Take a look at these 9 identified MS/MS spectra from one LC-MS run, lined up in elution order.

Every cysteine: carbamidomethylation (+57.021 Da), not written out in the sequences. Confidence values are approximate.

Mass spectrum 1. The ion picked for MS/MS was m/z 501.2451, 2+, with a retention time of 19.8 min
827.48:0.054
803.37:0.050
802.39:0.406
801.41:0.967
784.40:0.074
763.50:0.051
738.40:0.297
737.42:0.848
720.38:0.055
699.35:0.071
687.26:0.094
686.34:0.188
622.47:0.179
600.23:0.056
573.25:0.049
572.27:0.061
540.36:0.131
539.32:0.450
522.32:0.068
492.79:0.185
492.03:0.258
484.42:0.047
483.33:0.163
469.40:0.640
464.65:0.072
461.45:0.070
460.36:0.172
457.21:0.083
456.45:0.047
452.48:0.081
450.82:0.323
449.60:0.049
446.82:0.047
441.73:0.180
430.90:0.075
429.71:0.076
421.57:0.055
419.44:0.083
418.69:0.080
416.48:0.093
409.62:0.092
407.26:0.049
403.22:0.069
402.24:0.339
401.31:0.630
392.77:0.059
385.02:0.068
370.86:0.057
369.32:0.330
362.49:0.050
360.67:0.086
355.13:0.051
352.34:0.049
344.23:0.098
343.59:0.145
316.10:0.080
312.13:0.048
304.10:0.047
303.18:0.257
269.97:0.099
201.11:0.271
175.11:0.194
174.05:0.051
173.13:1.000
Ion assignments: a2 = 173.13 | y1 = 175.11 | b2 = 201.11 | y2 = 303.18 | b3 = 316.10 | y5²⁺ = 343.59 | y6²⁺ = 401.31 | y7-H2O²⁺ = 441.73 | y7²⁺ = 450.82 | y4-NH3 = 522.32 | y4 = 539.32 | y4 13C = 540.36 | a5 = 572.27 | b5 = 600.23 | y5 = 686.34 | y5 13C = 687.26 | b6 = 699.35 | y6-NH3 = 784.40 | y6 = 801.41 | y6 13C = 802.39 | b7 = 827.48
Likeliest peptide: TVDM[+15.9949]HVQR
How sure: 99%
Competing matches: none close
Modifications: oxidation on M4 | Intensity explained: 51% | Residues whose order the peaks leave open: none

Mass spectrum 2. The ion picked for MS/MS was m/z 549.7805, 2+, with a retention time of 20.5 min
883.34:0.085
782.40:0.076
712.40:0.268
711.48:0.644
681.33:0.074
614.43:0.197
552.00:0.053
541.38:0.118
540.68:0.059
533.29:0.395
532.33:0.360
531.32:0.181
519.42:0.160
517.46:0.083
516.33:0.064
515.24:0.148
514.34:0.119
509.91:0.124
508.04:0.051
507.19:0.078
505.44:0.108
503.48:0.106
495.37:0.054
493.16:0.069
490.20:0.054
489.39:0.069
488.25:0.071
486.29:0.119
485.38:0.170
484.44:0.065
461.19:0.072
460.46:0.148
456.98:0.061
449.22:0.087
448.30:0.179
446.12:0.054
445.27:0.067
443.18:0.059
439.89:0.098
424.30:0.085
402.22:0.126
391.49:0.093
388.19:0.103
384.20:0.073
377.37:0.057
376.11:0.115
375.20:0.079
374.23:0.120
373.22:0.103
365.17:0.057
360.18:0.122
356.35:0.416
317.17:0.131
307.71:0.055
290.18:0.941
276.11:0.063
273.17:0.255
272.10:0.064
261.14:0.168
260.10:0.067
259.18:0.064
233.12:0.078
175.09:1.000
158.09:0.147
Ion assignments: a2 or y1 = 175.09 | y2-H2O = 272.10 | y2-NH3 = 273.17 | y2 = 290.18 | y5²⁺ = 307.71 | b3 = 317.17 | y6²⁺ = 356.35 | a4 = 360.18 | b4 = 388.19 | b5 = 485.38 | y4 = 517.46 | y5 = 614.43 | b7 = 681.33 | y6 = 711.48 | y6 13C = 712.40
Likeliest peptide: SDNAPPVKDR
How sure: 99%
Competing matches: none close
Modifications: none | Intensity explained: 47% | Residues whose order the peaks leave open: S1-N3, D9-R10

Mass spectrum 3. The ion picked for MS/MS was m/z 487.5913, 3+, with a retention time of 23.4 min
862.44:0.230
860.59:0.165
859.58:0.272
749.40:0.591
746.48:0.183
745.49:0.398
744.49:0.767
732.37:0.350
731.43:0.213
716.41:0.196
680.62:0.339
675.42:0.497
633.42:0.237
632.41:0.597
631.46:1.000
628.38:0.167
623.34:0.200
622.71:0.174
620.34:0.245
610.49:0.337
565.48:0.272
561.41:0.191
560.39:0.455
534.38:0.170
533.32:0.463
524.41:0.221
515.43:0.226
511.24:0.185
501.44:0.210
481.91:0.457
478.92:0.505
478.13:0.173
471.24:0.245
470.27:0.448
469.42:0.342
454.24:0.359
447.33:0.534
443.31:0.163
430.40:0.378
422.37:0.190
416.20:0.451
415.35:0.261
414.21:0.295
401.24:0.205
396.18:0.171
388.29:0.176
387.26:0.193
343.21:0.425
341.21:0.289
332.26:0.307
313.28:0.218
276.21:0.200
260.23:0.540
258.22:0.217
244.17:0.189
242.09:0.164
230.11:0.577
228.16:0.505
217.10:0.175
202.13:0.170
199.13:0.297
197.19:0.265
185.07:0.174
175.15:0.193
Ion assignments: b2-H2O = 199.13 | b2 = 217.10 | y2 = 276.21 | b3 = 332.26 | y3-H2O = 387.26 | y7²⁺ = 430.40 | b4-NH3 = 443.31 | y12³⁺ = 454.24 | prec-H2O³⁺ = 481.91 | y9²⁺ = 501.44 | y4 = 533.32 | y4 13C = 534.38 | y10²⁺ = 565.48 | y11²⁺ = 623.34 | y12²⁺ = 680.62 | b7 = 716.41 | y7 = 859.58 | y7 13C = 860.59
Likeliest peptide: TDDKAANLVKEEK
How sure: 99%
Competing matches: none close
Modifications: none | Intensity explained: 24% | Residues whose order the peaks leave open: L8-V9, K10-E11, E12-K13

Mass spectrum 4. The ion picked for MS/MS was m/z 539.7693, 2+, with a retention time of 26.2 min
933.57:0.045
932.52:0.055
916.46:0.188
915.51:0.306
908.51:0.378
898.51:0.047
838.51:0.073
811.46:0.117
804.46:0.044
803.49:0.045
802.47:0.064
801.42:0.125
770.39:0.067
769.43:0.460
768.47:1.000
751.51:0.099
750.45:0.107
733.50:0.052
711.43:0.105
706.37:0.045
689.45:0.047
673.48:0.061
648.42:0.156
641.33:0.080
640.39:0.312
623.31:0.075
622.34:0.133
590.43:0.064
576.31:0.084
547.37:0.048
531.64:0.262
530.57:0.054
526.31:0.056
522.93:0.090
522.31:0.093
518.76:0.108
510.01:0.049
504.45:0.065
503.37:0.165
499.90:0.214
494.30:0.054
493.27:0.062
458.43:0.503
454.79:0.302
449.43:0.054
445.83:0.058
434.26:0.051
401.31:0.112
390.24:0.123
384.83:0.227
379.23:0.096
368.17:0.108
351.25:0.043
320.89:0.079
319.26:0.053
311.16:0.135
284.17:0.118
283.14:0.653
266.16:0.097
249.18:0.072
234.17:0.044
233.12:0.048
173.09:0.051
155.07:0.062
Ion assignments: a2 = 283.14 | b2 = 311.16 | y5²⁺ = 320.89 | b3 = 368.17 | y7²⁺ = 384.83 | y3 = 390.24 | y8²⁺ = 458.43 | y4 = 503.37 | y4 13C = 504.45 | b5 = 576.31 | y5-H2O = 622.34 | y5 = 640.39 | y5 13C = 641.33 | b6 = 689.45 | y6 = 711.43 | y7-H2O = 750.45 | y7 = 768.47 | y7 13C = 769.43 | y8-NH3 = 898.51 | y8 = 915.51 | y8 13C = 916.46 | b8 = 932.52
Likeliest peptide: YFGAHLNEK
How sure: 99%
Competing matches: none close
Modifications: none | Intensity explained: 56% | Residues whose order the peaks leave open: N7-E8

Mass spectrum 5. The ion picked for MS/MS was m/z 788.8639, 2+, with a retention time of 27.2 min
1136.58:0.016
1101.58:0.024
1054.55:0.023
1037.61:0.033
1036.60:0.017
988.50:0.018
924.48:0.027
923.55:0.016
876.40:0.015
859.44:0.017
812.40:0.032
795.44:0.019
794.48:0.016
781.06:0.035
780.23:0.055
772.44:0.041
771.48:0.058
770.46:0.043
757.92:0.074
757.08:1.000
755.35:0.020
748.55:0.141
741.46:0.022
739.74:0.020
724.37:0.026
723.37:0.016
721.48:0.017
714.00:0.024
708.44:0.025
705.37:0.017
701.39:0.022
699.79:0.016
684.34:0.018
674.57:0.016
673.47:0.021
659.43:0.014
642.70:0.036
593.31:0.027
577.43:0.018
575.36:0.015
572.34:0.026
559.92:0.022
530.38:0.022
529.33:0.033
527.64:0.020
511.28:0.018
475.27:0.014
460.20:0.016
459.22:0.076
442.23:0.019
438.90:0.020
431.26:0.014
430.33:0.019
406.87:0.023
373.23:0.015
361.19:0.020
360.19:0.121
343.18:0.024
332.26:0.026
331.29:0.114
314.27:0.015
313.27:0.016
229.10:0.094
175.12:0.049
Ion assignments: y1 = 175.12 | b2 = 229.10 | y2 = 331.29 | b3-NH3 = 343.18 | b3 = 360.19 | b3 13C = 361.19 | b4 = 459.22 | b4 13C = 460.20 | y9²⁺ = 559.92 | b5 = 572.34 | y4 = 593.31 | a6 = 673.47 | b6 = 701.39 | y5 = 708.44 | b7 = 772.44 | y9-NH3 = 1101.58
Likeliest peptide: NNMVIEAPDM[+15.9949]DRR
How sure: 99%
Competing matches: none close
Modifications: oxidation on M10 | Intensity explained: 25% | Residues whose order the peaks leave open: M10-D11

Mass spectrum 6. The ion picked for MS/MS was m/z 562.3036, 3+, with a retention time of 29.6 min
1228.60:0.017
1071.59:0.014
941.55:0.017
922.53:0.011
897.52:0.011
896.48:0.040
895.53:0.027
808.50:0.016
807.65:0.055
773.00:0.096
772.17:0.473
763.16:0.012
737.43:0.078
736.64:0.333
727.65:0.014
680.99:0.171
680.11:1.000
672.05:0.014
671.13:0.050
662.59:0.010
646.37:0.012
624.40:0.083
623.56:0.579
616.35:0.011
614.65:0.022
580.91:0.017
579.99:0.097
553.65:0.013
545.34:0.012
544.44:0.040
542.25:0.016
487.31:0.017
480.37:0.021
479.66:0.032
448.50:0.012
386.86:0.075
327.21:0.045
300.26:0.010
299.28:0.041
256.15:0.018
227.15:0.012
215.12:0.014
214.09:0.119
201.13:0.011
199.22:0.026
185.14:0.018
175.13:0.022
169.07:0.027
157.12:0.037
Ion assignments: y1-H2O = 157.12 | y1 = 175.13 | b3 = 214.09 | a4 = 299.28 | b4 = 327.21 | y8²⁺ = 479.66 | y9²⁺ = 544.44 | y10²⁺ = 579.99 | y11²⁺ = 623.56 | y12²⁺ = 680.11 | y13²⁺ = 736.64 | y14²⁺ = 772.17 | y15²⁺ = 807.65 | b10-H2O = 895.53
Likeliest peptide: AAAILSAEADREAQIR
How sure: 99%
Competing matches: none close
Modifications: none | Intensity explained: 74% | Residues whose order the peaks leave open: A9-I15

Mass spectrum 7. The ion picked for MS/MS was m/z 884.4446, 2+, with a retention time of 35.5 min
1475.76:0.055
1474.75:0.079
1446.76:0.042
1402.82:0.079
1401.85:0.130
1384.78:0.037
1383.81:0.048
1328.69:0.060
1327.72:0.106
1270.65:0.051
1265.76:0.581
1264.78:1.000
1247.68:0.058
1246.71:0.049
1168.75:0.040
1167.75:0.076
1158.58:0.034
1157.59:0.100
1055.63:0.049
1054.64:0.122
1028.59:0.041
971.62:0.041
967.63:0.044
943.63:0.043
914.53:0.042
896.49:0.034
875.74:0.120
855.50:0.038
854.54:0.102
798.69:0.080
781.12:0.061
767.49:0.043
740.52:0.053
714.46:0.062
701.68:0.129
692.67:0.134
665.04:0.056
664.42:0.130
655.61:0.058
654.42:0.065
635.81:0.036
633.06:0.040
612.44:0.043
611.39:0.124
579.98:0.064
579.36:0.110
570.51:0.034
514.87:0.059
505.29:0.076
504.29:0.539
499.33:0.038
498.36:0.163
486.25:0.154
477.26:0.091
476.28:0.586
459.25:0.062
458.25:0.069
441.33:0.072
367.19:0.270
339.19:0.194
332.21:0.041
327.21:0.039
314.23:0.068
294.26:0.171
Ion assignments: y2 = 294.26 | a4 = 339.19 | b4 = 367.19 | y3 = 441.33 | a5 = 476.28 | b5-H2O = 486.25 | y4 = 498.36 | y4 13C = 499.33 | b5 = 504.29 | b5 13C = 505.29 | b11²⁺ = 579.36 | y5 = 611.39 | y5 13C = 612.44 | y11²⁺ = 633.06 | b13²⁺ = 664.42 | y12-H2O²⁺ = 692.67 | y12²⁺ = 701.68 | b7 = 714.46 | y6 = 740.52 | y14²⁺ = 798.69 | y7 = 854.54 | y7 13C = 855.50 | prec-H2O²⁺ = 875.74 | b9-H2O = 896.49 | b9 = 914.53 | y8 = 967.63 | b10 = 1028.59 | y9 = 1054.64 | y9 13C = 1055.63 | b11 = 1157.59 | b11 13C = 1158.58 | y10 = 1167.75 | y10 13C = 1168.75 | y11-H2O = 1246.71 | y11-NH3 = 1247.68 | y11 = 1264.78 | y11 13C = 1265.76 | b12 = 1270.65 | b13 = 1327.72 | b13 13C = 1328.69 | y12-H2O = 1383.81 | y12 = 1401.85 | y12 13C = 1402.82 | a14 = 1446.76 | b14 = 1474.75 | b14 13C = 1475.76
Likeliest peptide: GDGHHPLSINELGFFK
How sure: 99%
Competing matches: none close
Modifications: none | Intensity explained: 87% | Residues whose order the peaks leave open: G1-D2, G3-H4, F15-K16

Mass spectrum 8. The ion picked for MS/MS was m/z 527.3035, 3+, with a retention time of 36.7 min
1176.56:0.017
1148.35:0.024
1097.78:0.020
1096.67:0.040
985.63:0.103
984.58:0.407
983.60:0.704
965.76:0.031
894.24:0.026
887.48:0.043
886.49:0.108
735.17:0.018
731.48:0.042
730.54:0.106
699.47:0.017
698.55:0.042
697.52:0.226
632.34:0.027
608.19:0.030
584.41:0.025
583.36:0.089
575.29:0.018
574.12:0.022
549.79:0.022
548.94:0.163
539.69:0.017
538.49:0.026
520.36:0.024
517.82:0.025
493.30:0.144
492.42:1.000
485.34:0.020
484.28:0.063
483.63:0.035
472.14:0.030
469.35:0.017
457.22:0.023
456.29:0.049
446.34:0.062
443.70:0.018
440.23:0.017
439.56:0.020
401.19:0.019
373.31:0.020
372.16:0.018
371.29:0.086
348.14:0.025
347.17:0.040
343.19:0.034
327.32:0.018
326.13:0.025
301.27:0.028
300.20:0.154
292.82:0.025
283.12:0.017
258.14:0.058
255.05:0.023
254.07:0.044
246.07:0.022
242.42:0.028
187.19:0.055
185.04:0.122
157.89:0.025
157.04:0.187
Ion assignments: a2 or y1-H2O = 157.04 | b2 = 185.04 | y2 = 246.07 | a4 = 343.19 | y3 = 347.17 | b4 = 371.29 | b4 13C = 372.16 | y4 = 446.34 | a5 = 456.29 | b5 = 484.28 | b5 13C = 485.34 | y9²⁺ = 492.42 | y10²⁺ = 548.94 | y5 = 583.36 | y5 13C = 584.41 | y6 = 730.54 | y6 13C = 731.48 | y8 = 886.49 | y8 13C = 887.48 | y9 = 983.60 | y9 13C = 984.58 | y10 = 1096.67 | y10 13C = 1097.78
Likeliest peptide: IAGELLPGVFHVTAR
How sure: 99%
Competing matches: none close
Modifications: none | Intensity explained: 69% | Residues whose order the peaks leave open: I1-A2, G3-E4, G8-V9, A14-R15

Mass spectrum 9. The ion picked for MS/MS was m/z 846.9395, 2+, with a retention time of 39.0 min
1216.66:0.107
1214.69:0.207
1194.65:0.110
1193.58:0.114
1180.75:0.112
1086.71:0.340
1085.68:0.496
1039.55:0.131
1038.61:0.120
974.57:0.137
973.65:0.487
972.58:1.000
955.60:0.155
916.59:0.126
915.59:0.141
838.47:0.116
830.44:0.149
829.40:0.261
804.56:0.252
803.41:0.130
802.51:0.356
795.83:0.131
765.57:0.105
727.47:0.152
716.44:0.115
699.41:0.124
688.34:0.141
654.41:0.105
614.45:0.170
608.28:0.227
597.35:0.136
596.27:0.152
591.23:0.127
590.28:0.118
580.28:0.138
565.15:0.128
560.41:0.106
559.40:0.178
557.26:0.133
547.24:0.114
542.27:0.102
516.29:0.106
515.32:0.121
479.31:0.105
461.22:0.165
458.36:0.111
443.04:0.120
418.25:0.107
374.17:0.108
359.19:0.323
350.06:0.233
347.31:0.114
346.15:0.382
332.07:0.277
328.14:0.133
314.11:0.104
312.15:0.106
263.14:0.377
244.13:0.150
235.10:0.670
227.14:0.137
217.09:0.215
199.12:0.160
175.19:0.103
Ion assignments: a2 = 235.10 | b2 = 263.14 | b3-H2O = 332.07 | b3 = 350.06 | y3 = 359.19 | y4 = 458.36 | b4-H2O = 461.22 | b4 = 479.31 | y5 = 559.40 | a5 = 580.28 | b5-H2O = 590.28 | b5 = 608.28 | y6 = 688.34 | y7 = 802.51 | y7 13C = 803.41 | y8 = 915.59 | y9-NH3 = 955.60 | y9 = 972.58 | y9 13C = 973.65 | y10 = 1085.68 | y10 13C = 1086.71 | y11 = 1214.69
Likeliest peptide: DFSEELGLNETVLVK
How sure: 99%
Competing matches: none close
Modifications: none | Intensity explained: 52% | Residues whose order the peaks leave open: D1-F2, L13-K15

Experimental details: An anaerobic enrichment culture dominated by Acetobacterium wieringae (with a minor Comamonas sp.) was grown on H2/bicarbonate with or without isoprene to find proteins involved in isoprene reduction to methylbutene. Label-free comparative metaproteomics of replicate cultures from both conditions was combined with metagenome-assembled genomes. Experimental condition: organism: enrichment culture (Acetobacterium wieringae and Comamonas sp.); material: cells; medium: H2/bicarbonate minimal medium; treatment: isoprene; time: 10 days. Digestion protease: trypsin. How were the spectra acquired? On Orbitrap Fusion Lumos, using HCD. Fragment masses are of low resolution, good to about 0.5 m/z.